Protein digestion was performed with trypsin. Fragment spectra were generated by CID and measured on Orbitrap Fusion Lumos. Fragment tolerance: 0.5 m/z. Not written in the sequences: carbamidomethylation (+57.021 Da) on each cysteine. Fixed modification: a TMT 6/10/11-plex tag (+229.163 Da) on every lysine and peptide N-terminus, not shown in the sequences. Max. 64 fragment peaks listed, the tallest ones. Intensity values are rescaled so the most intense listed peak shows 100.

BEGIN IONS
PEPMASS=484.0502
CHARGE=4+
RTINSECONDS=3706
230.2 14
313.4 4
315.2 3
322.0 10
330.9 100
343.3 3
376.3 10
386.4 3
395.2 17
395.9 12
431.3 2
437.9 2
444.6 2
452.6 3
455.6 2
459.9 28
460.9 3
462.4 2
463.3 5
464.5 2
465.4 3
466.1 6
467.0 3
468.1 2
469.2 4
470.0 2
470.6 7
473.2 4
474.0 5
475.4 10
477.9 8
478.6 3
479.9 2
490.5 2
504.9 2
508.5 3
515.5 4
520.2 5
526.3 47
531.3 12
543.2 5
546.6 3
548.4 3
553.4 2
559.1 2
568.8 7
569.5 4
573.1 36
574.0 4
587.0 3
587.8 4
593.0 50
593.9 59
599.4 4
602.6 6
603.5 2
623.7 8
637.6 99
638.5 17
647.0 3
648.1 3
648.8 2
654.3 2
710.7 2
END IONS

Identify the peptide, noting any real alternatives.
IFAKPEEQRK
How sure: probable
Competing matches: none in contention

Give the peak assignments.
{"376.3": "y1+", "330.9": "y3++", "395.2": "y4++", "531.3": "y9+++", "343.3": "b1+", "573.1": "b6++", "637.6": "b7++", "459.9": "y5++ or b4++"}

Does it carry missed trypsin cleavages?
Yes: after R9 (1 in all).

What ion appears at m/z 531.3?
m/z 531.3 is identified as y9+++, representing the last 9 residues (FAKPEEQRK), charge 3+.